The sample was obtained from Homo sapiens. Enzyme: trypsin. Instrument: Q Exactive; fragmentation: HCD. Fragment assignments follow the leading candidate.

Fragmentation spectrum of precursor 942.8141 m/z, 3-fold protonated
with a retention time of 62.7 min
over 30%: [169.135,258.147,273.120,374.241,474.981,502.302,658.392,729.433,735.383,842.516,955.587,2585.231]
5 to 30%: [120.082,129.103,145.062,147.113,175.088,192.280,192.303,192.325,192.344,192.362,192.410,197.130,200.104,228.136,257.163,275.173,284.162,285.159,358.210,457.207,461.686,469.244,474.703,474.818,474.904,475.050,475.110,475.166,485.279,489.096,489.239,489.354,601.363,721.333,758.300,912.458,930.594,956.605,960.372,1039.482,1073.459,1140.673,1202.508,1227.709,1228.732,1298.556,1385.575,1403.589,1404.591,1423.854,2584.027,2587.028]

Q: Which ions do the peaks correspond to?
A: y1-H2O at 129.10, int. GS at 145.06, y1 at 147.11, int. PV-CO at 169.14, int. PV at 197.13, b3 at 200.10, int. VQ at 228.14, y2-H2O at 257.16, y2-NH3 at 258.15, int. SGQ at 273.12, y2 at 275.17, int. SPV at 284.16, int. GVQ at 285.16, y3 at 374.24, b6 at 457.21, int. PVSGQ at 469.24, y4-NH3 at 485.28, y4 at 502.30, y5 at 601.36, y6 at 658.39, y7 at 729.43, b9 at 758.30, y8 at 842.52, y9 at 955.59, b10 at 960.37, b11 at 1073.46, y11 at 1140.67, b12 at 1202.51, y12 at 1227.71, b15-H2O at 1385.58, b15 at 1403.59, b15 iso1 at 1404.59, y14 at 1423.85

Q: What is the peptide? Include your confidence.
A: AAGAGEDADW(+15.99)LEGGSPVSGQLLAGVQVQK
Certainty: 0.90